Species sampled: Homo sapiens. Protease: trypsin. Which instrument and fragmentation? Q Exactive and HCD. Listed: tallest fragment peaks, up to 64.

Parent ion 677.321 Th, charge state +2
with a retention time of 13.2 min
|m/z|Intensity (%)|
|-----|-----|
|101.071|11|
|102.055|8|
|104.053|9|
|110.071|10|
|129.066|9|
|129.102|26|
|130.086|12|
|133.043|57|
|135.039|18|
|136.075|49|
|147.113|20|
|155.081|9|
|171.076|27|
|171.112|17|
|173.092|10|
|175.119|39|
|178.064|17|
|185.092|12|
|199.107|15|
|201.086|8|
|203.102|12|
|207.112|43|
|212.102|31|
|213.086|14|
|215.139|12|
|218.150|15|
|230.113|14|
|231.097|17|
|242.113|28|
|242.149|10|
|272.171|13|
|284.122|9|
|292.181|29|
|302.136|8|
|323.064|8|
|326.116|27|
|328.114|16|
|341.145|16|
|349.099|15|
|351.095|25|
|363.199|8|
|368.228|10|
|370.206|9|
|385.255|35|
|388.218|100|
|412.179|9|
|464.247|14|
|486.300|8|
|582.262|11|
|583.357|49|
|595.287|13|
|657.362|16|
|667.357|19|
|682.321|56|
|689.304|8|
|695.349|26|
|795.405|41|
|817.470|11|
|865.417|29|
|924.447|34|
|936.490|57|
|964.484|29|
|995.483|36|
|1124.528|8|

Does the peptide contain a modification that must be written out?
No, there is none to report.

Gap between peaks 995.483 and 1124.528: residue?
The gap comes to 129.045. The residue that fits is glutamate (E), residue mass 129.043.

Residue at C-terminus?
R, arginine.

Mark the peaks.
y1 at 175.119, y3 at 363.199, y4 at 464.247, y5 at 595.287, y6 at 682.321, y7 at 795.405, y8 at 924.447, y9 at 995.483, y10 at 1124.528, b2 at 129.066, b3 at 230.113, b3-H2O at 212.102, b4-H2O at 341.145, b5-H2O at 412.179, a2 at 101.071, ATE-H2O internal at 284.122, ATE internal at 302.136, imm(E) at 102.055, imm(M) at 104.053

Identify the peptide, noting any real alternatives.
GATEAEISMTSTR
Confidence: 99%

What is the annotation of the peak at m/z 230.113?
The annotation at m/z 230.113 is b3, which stands for the first 3 residues (GAT), charge 1+.

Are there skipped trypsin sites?
Zero missed sites.

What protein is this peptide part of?
Protein AMBP (AMBP, P02760), residues 73 to 85.

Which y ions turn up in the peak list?
y1, y3, y4, y5, y6, y7, y8, y9 and y10.